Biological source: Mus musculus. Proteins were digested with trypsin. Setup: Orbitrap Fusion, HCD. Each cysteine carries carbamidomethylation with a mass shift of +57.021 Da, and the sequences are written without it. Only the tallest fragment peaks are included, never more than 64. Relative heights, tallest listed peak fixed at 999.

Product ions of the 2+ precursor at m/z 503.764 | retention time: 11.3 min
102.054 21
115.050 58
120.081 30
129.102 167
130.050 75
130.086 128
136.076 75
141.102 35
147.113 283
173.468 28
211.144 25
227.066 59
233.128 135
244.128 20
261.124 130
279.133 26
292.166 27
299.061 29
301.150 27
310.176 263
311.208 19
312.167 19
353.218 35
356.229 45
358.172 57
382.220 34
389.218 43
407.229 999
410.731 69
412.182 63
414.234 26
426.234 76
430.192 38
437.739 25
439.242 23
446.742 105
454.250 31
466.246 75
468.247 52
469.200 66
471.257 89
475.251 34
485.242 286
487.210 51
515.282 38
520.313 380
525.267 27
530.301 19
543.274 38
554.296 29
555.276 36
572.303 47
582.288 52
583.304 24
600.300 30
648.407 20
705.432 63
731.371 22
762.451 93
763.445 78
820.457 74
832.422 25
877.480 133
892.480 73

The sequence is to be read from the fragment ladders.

The precursor ion (m/z 503.764, charge 2+) has a neutral mass of 1005.513 Da.

y series, C-terminal end first, starting from the mass of water plus a proton (19.018):
y1 147.113: +128.095 = K
y2 310.176: +163.063 = Y
y3 407.229: +97.053 = P
y4 520.313: +113.084 = L/I
y ion 762.451: +242.138 = a gap that fits E + L/I, or K + N (order open)
y ion 877.480: +115.029 = D
From the end of the y ladder to the whole peptide (MH+): 129.04 = maybe E

b series read N-terminus first; origin at a proton (1.007):
b1 130.050: +129.043 = maybe E
b ion 487.210: +357.160 = a stretch of undetermined residues
b ion 600.300: +113.090 = L/I
Remaining mass between the last b ion and MH+ - H2O: 388.21 = a stretch of undetermined residues

That gives (129.043 Da)D(242.138 Da)LPYK; these steps do not settle the rest. I and L are not distinguished.

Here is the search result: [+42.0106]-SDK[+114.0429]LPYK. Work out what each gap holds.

The gap of 129.043 is [+42.0106]-S, calculated 129.043.
The gap of 242.138 is K[+114.0429], calculated 242.138.
The whole peptide comes to 1005.513 Da, against 1005.513 measured.

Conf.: very strong, 99%
Interpreted peaks: a1 at 102.054, y1-H2O at 129.102, b1 at 130.050, y1-NH3 at 130.086, Imm-Y at 136.076, y1 at 147.113, internal-LP at 211.144, b2-H2O at 227.066, internal-PY-CO at 233.128, internal-PY at 261.124, y2-H2O at 292.166, y2 at 310.176, internal-K[+114.0429]L at 356.229, internal-DK[+114.0429] at 358.172, y3-H2O at 389.218, y3 at 407.229, y6^2 at 439.242, b3-H2O at 469.200, internal-DK[+114.0429]L at 471.257, b3 at 487.210, y4 at 520.313, a4 at 572.303, b4-H2O at 582.288, b4 at 600.300, y5 at 762.451, y6 at 877.480